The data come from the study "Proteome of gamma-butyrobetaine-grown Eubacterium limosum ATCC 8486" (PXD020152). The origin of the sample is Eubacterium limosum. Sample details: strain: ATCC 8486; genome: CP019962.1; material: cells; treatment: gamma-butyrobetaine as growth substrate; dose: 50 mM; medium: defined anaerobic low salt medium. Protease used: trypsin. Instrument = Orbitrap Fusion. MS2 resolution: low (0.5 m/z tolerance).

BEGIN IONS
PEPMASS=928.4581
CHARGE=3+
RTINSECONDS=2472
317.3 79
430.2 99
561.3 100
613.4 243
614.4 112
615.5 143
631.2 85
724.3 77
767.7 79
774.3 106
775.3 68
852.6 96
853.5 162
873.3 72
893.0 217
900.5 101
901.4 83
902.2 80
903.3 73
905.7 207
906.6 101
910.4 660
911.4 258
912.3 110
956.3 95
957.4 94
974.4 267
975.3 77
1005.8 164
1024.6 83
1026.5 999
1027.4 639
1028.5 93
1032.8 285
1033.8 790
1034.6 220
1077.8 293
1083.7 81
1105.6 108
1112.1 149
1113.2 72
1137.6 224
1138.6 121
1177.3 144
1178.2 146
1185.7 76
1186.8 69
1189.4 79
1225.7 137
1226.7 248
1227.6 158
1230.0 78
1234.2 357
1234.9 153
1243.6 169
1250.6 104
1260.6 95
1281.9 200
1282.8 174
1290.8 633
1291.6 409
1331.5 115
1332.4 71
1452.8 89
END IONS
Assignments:
| m/z | ion |
|---|---|
| 317.3 | y3 +LGK |
| 430.2 | y4 +L |
| 561.3 | y5 +M |
| 724.3 | y6 +Y |
| 853.5 | y7 +E |
| 910.4 | y8 +G |
| 1137.6 | y10 +NL |
| 1250.6 | y11 +L |
| 1452.8 | y13 +SD |
| 905.7 | y17++ |
| 1005.8 | y19++ +SL |
| 1105.6 | y21++ +AE |
| 1185.7 | y22++ +C[+57.0215] |
| 1234.9 | y23++ +V |
| 774.3 | b7 |
| 974.4 | b9 +SL |
| 1189.4 | b11 +SQ |
| 1260.6 | b12 +A |
| 1331.5 | b13 +A |
| 767.7 | b15++ +SD |
| 1112.1 | b21++ |
| 1234.2 | b23++ +ML |
| 1290.8 | b24++ +L |
| 956.3 | b9-H2O |
| 1243.6 | b12-NH3 |
| 1281.9 | b24-H2O++ |
| 775.3 | b7 iso1 |
| 911.4 | y8 iso1 |
| 975.3 | b9 iso1 |
| 1138.6 | y10 iso1 |
| 1332.4 | b13 iso1 |
Ranking:
  SNIVC[+57.0215]AESLSQAASDLNLGEYMLLGK: 99%
Modified residues: carbamidomethylation on C5 | Elemental formula: C118H195N31O42S2 | Monoisotopic mass: 2782.3517 Da | Error: +0.3 ppm | Intensity explained: 44% | Bond coverage: 17 of 25 | Species: Eubacterium limosum | Precursor neutral mass: 2782.352 Da